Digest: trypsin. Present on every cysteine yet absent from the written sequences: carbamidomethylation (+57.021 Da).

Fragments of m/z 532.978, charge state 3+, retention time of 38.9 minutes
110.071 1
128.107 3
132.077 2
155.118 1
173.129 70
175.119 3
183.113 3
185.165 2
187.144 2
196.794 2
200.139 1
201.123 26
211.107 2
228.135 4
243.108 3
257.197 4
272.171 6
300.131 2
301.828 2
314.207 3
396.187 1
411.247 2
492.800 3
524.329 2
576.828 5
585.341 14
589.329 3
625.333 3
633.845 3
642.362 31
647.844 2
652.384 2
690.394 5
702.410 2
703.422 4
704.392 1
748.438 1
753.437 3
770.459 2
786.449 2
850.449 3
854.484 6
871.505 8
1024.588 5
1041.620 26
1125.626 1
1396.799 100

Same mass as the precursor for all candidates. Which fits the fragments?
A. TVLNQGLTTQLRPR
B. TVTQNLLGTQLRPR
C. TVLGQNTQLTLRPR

Selected: A, TVLNQGLTTQLRPR. Compare the matched b and y ions: 12 for A, 6 for B and 8 for C.

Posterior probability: 99%
Peak labels: {"175.12": "y1 +R", "272.17": "y2 +P", "770.46": "y6", "871.51": "y7 +T", "492.80": "y8++ +L", "1041.62": "y9 +G", "585.34": "y10++ +Q", "642.36": "y11++ +N", "1396.80": "y12 +L", "748.44": "y13++ +V", "201.12": "b2 +TV", "314.21": "b3 +L", "411.25": "y3-NH3", "524.33": "y4-NH3", "652.38": "y5-NH3", "753.44": "y6-NH3", "854.48": "y7-NH3", "1024.59": "y9-NH3", "576.83": "y10-NH3++", "633.85": "y11-NH3++", "690.39": "y12-NH3++", "183.11": "b2-H2O", "173.13": "a2", "200.14": "int(LN-CO)", "228.14": "int(LN)", "243.11": "int(NQ)", "300.13": "int(NQG)"}